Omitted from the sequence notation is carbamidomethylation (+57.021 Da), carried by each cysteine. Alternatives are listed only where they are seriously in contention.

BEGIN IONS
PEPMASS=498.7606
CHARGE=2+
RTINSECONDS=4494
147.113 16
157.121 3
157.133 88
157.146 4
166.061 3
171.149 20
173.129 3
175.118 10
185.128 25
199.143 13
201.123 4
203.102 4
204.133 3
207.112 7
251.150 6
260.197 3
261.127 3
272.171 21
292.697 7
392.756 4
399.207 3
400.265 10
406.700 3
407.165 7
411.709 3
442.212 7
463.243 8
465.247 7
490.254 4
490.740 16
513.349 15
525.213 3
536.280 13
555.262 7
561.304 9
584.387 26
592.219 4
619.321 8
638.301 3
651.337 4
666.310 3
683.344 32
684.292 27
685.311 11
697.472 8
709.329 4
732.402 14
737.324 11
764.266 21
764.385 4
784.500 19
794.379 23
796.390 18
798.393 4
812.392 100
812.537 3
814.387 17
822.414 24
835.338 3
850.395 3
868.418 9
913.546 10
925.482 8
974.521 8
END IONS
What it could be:
* AIEQLCLK plus a sodium ion in place of a proton (+21.982 Da), site not determined [highly likely]
Neutral mass: 995.507 Da
Interpreted peaks: 812.392: y6 | 157.133: a2 | 185.128: b2 | 794.379: y6-H2O | 147.113: y1 | 737.324: b6 | 463.243: y7^2 | 925.482: y7 | 709.329: a6 | 490.254: prec-NH3^2 | 406.700: y6^2 | 260.197: y2

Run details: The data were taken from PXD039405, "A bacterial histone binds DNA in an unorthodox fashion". Sample conditions: organism: Bdellovibrio bacteriovorus; material: cells; extract: whole cell extract; method: Q Exactive, HCD, 120 min gradient. Digestion of the proteins employed trypsin. Frag. method: HCD.